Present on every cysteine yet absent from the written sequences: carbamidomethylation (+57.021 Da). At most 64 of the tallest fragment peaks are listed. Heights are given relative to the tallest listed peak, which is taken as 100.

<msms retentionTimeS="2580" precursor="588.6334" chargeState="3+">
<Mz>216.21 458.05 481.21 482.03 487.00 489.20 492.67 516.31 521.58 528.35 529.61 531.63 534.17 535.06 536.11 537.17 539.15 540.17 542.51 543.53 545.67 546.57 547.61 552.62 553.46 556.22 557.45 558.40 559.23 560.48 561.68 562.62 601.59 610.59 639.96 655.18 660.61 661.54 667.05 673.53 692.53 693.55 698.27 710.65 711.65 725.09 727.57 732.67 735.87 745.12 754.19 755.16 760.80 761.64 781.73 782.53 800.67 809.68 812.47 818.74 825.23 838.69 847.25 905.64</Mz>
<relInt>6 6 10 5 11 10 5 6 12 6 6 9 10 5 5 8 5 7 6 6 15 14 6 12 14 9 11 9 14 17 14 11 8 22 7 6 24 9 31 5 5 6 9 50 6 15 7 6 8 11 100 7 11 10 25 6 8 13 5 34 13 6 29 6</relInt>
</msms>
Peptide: AGESSLEECKLATQLK, probability 0.99
Mods: only the fixed ones; Error: +0.7 ppm; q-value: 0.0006; Protein: Large ribosomal subunit protein eL13 (RpL13, P41126); Measured neutral mass: 1762.878 Da; Order not fixed by the main ion series: C9-K10, T13-K16
Labelled peaks: y13^2 754.19, y12^2 710.65, y14^2 818.74, y11^2 667.05, y15^2 847.25, y10^2 610.59, y5 560.48, b15^2 or y14-H2O^2 809.68, y8^2 481.21, y4 489.20, y6 673.53

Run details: Sample from Drosophila melanogaster. Sample details: material: brain (adult neurons); genotype: elavGS-driven polyPR (90-100 repeats) with GSTAP tag; treatment: bait: polyPR; extract: tandem affinity purification (GSTAP). The peptides come from proteins digested with trypsin. Tandem mass spectra were obtained on LTQ Orbitrap Velos by means of CID fragmentation. MS2 resolution: low (0.5 m/z tolerance).